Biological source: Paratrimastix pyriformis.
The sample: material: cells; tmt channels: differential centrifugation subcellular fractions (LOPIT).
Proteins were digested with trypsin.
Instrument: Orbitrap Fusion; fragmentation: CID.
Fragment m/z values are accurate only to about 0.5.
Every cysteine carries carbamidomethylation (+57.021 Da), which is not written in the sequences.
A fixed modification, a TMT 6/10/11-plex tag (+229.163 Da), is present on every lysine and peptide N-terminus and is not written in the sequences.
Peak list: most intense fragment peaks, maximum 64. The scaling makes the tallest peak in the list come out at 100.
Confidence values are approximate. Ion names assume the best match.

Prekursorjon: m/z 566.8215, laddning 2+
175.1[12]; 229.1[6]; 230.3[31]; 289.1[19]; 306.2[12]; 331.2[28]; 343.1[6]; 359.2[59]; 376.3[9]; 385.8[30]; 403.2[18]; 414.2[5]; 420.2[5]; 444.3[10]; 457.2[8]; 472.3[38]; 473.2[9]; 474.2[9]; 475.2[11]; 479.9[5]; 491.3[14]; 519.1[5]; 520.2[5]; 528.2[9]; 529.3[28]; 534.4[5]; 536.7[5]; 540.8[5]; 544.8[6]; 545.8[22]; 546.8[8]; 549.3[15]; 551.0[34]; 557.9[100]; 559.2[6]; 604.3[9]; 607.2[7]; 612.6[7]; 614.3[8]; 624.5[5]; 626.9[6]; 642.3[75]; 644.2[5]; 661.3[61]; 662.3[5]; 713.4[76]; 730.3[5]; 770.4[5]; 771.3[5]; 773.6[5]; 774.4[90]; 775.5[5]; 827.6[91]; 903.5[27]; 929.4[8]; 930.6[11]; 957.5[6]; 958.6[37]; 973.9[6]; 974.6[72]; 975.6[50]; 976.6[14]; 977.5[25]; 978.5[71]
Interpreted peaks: 175.1 y1, 306.2 y2, 420.2 y3, 491.3 y4, 604.3 y5, 661.3 y6, 774.4 y7, 359.2 b1, 472.3 b2, 529.3 b3, 642.3 b4, 713.4 b5, 827.6 b6, 958.6 b7, 289.1 y2-NH3, 403.2 y3-NH3, 644.2 y6-NH3, 624.5 b4-H2O, 331.2 a1, 444.3 a2, 557.9 prec-H2O++, 473.2 b2 isotope, 662.3 y6 isotope, 775.5 y7 isotope
Candidates, best first:
#1 ELGLANMR	99%
Mods: only the fixed ones
Elemental formula: C45[13C]4H86N13[15N]O14S
Calculated monoisotopic mass: 1131.6273 Da
Precursor mass error: +1.0 ppm
Intensity explained: 58%
Bonds covered: 7 of 7
From protein: Multi Antimicrobial Extrusion (PAPYR_1668, A0ABQ8US49)
Location: 225-232
Taxon: Paratrimastix pyriformis